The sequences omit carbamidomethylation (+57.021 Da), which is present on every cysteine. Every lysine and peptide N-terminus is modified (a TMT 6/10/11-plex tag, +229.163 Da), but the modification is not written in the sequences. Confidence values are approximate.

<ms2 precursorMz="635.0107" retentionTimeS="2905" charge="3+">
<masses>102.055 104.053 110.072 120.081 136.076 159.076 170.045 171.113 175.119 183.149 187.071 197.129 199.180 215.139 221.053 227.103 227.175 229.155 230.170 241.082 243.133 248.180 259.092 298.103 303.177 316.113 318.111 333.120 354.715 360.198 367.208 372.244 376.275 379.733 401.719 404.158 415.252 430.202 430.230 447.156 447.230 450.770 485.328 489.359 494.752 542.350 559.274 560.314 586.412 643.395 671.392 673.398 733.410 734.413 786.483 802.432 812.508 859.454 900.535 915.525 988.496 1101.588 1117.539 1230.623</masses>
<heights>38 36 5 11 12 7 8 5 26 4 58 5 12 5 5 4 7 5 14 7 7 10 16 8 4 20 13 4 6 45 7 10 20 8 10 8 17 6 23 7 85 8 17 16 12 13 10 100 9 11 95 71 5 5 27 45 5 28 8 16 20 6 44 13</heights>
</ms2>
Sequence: AALGEMGEELILSGQR
P(correct): 0.99
Modified residues: only the fixed ones; Chemical formula: C78[13C]4H140N21[15N]O27S; Calculated mass: 1902.0084 Da; Precursor mass error: +1.0 ppm; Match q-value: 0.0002; Stretches of unproven order: A1-A2
Peak annotations:
ion	m/z
imm. E	102.055
imm. M	104.053
GE-CO internal	159.076
LG internal	171.113
y1	175.119
GE internal	187.071
LI-CO internal	199.180
EL-CO internal	215.139
LI internal	227.175
tag ion	230.170
EE-H2O internal	241.082
EL internal	243.133
EE internal	259.092
GEE-H2O internal	298.103
y2	303.177
GEE internal	316.113
GEM internal	318.111
y3	360.198
b2	372.244
y4-NH3	430.202
EMGE internal	447.156
y4	447.230
b3	485.328
b4	542.350
y5	560.314
a5	643.395
b5	671.392
y6	673.398
y7	786.483
b6	802.432
b7	859.454
y8	915.525
b8	988.496
y10	1101.588
b9	1117.539
b10	1230.623

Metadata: Sample origin: Oceanidesulfovibrio marinus. The sample: run type: fraction series; strain: CS1; material: cells. Digested with trypsin. Fragmentation: HCD; instrument: Q Exactive Plus.